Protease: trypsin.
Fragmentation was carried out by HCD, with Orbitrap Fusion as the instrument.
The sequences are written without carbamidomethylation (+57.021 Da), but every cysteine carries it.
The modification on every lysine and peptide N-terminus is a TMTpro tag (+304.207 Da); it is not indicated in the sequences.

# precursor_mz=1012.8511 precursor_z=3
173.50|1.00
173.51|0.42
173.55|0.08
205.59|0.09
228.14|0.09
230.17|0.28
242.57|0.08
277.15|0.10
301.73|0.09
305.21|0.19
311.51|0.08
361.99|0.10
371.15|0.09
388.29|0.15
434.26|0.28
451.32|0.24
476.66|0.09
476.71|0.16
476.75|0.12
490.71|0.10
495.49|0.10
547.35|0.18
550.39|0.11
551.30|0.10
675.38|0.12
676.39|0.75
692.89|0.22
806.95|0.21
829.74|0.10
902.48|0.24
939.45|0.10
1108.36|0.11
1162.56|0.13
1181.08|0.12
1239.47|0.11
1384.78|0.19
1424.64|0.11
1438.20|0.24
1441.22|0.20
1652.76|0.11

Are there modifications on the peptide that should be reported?
No, there is none to report.

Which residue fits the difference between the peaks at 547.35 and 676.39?
The spacing of 129.04 matches glutamate (E), whose residue mass is 129.04.

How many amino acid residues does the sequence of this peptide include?
It contains 17 residues.

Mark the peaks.
y1 +K	451.32
y6	1384.78
y6++	692.89
y8++ +VE	806.95
y14++	1181.08
b1 +E	434.26
b2 +L	547.35
b3 +E	676.39
b5 +PE	902.48
b7 +ME	1162.56
b11	1652.76
tag ion	305.21

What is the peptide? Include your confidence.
{"ELEPEMEFDVEPDKECK": "99%"}

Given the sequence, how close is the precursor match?
Calc. m/z 1012.8503, error +0.8 ppm.